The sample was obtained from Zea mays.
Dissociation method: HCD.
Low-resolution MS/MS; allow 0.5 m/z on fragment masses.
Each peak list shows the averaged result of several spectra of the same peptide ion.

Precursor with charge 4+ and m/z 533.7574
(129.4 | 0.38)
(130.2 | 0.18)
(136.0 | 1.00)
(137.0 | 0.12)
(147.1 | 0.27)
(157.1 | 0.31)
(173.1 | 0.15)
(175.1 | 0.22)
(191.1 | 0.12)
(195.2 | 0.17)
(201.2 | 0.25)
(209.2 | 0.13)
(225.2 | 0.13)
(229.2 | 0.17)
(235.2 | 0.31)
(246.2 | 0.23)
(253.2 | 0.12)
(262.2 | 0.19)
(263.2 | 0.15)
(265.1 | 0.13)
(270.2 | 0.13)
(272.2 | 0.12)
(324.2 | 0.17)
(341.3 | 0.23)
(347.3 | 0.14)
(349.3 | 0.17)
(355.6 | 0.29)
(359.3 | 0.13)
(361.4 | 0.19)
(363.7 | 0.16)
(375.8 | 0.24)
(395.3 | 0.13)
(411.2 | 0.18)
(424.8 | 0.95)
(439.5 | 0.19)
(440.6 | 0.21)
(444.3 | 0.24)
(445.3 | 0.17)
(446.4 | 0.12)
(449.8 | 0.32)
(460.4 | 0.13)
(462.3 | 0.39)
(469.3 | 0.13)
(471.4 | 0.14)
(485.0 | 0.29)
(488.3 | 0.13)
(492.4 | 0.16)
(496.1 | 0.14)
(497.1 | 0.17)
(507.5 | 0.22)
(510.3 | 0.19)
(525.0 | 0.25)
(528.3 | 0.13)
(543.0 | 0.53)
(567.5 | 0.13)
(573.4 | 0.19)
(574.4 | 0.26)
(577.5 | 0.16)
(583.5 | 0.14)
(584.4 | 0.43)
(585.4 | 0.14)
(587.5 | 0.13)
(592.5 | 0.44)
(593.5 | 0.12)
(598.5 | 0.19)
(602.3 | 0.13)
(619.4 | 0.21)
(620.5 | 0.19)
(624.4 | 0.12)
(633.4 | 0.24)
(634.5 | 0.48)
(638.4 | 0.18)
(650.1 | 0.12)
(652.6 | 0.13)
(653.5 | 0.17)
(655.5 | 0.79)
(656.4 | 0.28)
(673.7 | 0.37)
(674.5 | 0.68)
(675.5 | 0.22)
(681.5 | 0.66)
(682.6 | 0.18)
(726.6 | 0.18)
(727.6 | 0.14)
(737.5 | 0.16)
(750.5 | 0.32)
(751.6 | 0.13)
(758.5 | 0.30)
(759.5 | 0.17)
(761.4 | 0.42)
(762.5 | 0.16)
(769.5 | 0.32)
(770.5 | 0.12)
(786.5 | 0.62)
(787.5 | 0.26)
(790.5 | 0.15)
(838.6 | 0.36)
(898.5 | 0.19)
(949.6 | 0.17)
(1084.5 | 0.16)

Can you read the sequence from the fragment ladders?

Since the precursor at m/z 533.7574 has charge 4+, its neutral mass is 2131.000 Da.

y fragments, read from the C-terminus, starting with one water and one proton (19.018):
y1 147.1: +128.1 = K/Q
y2 262.2: +115.1 = D
y3 349.3: +87.1 = S
y4 462.3: +113.0 = L/I
y5 577.5: +115.2 = D
y6 674.5: +97.0 = P
y7 761.4: +86.9 = S
y8 898.5: +137.1 = H
y ion 1084.5: +186.0 = perhaps W, or A + D, or E + G, or S + V (order unknown)
Step from the final y ion to the whole peptide (MH+): 1047.5 = a stretch of undetermined residues

Reading the b ions from the N-terminus, with a proton (1.007) as the start:
b ion 341.3: +340.3 = a stretch of undetermined residues
b ion 469.3: +128.0 = K/Q
b ion 598.5: +129.2 = E
b ion 655.5: +57.0 = G
b ion 786.5: +131.0 = M
b ion 949.6: +163.1 = Y

Given the precursor mass, the b ion at 949.6 and the y ion at 1084.5 break bonds that are 98.9 apart: V

These steps get as far as [340.3 Da](K/Q)EGMYV[186.0 Da]HSPDLSD(K/Q), leaving the gaps open. Any L could be I.

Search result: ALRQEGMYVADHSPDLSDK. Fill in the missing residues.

ALR accounts for the 340.3 gap (calc. 340.222).
AD accounts for the 186.0 gap (calc. 186.064).
Whole peptide: calculated 2131.000 Da, measured 2131.000.

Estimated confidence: near certain
Peak labels: 147.1 y1 | 262.2 y2 | 349.3 y3 | 462.3 y4 | 577.5 y5 | 674.5 y6 | 761.4 y7 | 898.5 y8 | 507.5 y9^2 | 1084.5 y10 | 543.0 y10^2 | 592.5 y11^2 | 673.7 y12^2 | 341.3 b3 | 469.3 b4 | 235.2 b4^2 | 598.5 b5 | 655.5 b6 | 786.5 b7 | 949.6 b8 | 525.0 b9^2 | 444.3 y4-H2O | 324.2 b3-NH3 | 638.4 b6-NH3 | 157.1 a2 | 449.8 y12^3 or y8^2 | 769.5 b14-H2O^2 or b7-NH3 | 136.0 immonium Y | 675.5 y6 M+1 | 762.5 y7 M+1 | 787.5 b7 M+1